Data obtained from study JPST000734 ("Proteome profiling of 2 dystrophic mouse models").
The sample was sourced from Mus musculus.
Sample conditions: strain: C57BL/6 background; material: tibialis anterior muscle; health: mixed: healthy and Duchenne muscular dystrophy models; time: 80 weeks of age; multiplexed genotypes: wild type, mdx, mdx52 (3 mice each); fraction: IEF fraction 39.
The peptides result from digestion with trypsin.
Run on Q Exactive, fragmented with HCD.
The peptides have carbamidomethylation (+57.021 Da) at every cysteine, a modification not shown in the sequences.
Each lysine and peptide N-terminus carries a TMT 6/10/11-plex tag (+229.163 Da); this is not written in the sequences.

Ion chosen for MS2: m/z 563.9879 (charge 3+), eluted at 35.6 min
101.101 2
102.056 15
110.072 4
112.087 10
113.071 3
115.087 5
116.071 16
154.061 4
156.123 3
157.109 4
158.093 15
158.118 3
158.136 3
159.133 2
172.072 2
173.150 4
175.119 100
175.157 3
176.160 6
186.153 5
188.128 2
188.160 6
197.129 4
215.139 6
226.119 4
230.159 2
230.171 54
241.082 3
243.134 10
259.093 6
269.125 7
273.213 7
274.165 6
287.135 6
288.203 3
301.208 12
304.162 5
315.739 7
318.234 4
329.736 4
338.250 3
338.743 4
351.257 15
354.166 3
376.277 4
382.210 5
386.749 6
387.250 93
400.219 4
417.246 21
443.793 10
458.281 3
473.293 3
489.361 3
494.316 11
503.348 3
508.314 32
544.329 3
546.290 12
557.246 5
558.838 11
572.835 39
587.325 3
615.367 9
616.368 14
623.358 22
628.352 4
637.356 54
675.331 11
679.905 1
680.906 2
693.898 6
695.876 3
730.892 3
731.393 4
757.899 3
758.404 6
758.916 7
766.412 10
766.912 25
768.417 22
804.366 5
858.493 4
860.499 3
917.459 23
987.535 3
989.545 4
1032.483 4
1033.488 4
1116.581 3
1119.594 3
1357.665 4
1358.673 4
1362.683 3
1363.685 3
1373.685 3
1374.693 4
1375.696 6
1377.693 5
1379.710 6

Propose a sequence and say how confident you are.
- AKDLEEELER (confidence 99%)

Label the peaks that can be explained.
ion	m/z
y1	175.12
y2	304.16
y3	417.25
y4	546.29
y5	675.33
y7	917.46
y8	1032.48
b1	301.21
b2 2+	329.74
b3 2+	387.25
b4 2+	443.79
b5 2+	508.31
b6 2+	572.84
b7 2+	637.36
b8 2+	693.90
y1-H2O	157.11
y1-NH3	158.09
y2-NH3	287.14
y3-NH3	400.22
b7-H2O 2+	628.35
a1	273.21
int LE-CO	215.14
int EE-H2O	241.08
int LE	243.13
int EE	259.09
int KD	473.29
Imm-E	102.06
Imm-R-NH3	112.09
whole tag	230.17
y8 iso1	1033.49

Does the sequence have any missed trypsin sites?
1: after K2.